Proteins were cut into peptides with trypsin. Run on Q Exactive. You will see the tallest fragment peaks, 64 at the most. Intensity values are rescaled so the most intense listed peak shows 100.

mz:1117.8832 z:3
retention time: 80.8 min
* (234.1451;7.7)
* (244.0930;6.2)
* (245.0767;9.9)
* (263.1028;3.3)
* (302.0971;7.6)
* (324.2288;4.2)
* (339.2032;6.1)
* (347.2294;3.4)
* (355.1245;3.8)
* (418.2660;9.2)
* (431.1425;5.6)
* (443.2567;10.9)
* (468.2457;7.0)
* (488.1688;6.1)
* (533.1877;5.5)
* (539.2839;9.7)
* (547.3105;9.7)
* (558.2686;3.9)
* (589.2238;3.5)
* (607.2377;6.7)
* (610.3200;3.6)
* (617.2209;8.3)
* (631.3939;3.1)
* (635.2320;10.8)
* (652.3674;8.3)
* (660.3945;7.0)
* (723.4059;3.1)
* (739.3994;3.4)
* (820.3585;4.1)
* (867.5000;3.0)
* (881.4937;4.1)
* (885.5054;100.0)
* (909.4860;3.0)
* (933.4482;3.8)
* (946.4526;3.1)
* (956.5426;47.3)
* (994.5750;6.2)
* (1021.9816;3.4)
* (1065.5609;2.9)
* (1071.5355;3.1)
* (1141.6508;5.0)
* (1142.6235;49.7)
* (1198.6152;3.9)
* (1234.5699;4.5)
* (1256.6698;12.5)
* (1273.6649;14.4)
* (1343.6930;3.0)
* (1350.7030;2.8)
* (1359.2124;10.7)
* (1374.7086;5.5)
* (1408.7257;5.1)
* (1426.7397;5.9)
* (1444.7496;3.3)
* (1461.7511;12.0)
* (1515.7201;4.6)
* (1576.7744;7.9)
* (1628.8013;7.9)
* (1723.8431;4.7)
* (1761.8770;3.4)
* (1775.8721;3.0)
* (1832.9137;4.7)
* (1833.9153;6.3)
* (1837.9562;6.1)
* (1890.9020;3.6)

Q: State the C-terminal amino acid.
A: K, lysine.

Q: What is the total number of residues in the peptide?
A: It contains 30 residues.

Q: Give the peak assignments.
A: y_2 +SK (234.1451), y_3 +L (347.2294), y_4 +A (418.2660), y_5 +E (547.3105), y_6 +I (660.3945), y_8 +PQ (885.5054), y_8++ (443.2567), y_9 +A (956.5426), y_10 +W (1142.6235), y_11 +M (1273.6649), y_12 +T (1374.7086), y_13 +S (1461.7511), y_14 +D (1576.7744), y_15 +F (1723.8431), y_24++ (1359.2124), b_2 +DE (245.0767), b_3 +G (302.0971), b_4 +E (431.1425), b_5 +G (488.1688), b_6 +F (635.2320), b_10 (1071.5355), b_14 (1515.7201), b_15 +L (1628.8013), b_16 +F (1775.8721), b_17 +D (1890.9020), y_8-H2O (867.5000), y_24-NH3++ (1350.7030), b_6-H2O (617.2209), a_6 (607.2377), internal GEG (244.0930), internal FD (263.1028), internal PLL (324.2288), internal PQI (339.2032), internal PQIE (468.2457), internal PQIEA (539.2839), internal PLLLGH (631.3939), internal PQIEAL (652.3674)

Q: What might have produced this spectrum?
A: DEGEGFPLLLGHSYLFDSTMWAPQIEALSK (very high)

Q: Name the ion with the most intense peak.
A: The ion at m/z 885.5054 is y_8, corresponding to the last 8 residues (PQIEALSK), charge 1+.